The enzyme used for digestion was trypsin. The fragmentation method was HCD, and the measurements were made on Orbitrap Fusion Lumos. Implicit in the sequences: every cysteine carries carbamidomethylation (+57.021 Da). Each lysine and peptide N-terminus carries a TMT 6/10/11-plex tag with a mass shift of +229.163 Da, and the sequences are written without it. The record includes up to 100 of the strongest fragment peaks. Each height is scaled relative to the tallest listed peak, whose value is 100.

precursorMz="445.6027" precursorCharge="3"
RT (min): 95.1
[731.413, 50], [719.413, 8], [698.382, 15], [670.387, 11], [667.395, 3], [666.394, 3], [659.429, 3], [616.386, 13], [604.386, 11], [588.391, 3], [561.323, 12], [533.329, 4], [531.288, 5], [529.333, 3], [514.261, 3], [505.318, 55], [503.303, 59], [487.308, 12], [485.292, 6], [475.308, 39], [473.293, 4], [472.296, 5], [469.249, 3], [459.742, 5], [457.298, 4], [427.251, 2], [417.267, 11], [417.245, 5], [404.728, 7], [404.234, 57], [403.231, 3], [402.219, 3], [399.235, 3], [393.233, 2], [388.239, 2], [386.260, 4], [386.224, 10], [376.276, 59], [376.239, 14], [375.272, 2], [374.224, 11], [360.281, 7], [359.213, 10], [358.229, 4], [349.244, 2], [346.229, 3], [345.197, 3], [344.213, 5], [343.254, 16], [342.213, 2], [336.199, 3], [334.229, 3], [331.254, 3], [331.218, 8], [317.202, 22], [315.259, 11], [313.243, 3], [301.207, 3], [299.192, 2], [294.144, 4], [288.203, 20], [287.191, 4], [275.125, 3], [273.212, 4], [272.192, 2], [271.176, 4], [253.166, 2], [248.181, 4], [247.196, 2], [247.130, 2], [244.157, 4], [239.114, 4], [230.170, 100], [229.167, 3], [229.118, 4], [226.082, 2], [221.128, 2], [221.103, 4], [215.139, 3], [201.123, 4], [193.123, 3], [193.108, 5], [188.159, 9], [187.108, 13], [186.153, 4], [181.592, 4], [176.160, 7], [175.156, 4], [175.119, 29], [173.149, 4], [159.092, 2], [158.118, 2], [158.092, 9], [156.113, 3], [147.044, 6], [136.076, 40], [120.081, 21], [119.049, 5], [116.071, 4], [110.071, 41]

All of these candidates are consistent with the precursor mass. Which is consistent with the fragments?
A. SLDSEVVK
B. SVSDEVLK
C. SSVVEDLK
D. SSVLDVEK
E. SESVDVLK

D.

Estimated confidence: confident
Ions assigned: 230.170 (intact tag) | 376.276 (y1) | 503.303 (b3) | 404.234 (b2) | 505.318 (y2) | 731.413 (b5) | 475.308 (a3) | 317.202 (b1) | 376.239 (a2) | 187.108 (internal SV) | 616.386 (b4) | 487.308 (y2-H2O) | 604.386 (y3) | 386.224 (b2-H2O) | 719.413 (y4) | 485.292 (b3-H2O) | 229.118 (internal LD) | 244.157 (y2-H2O(2+)) | 201.123 (internal LD-CO) | 588.391 (a4) | 253.166 (y2(2+))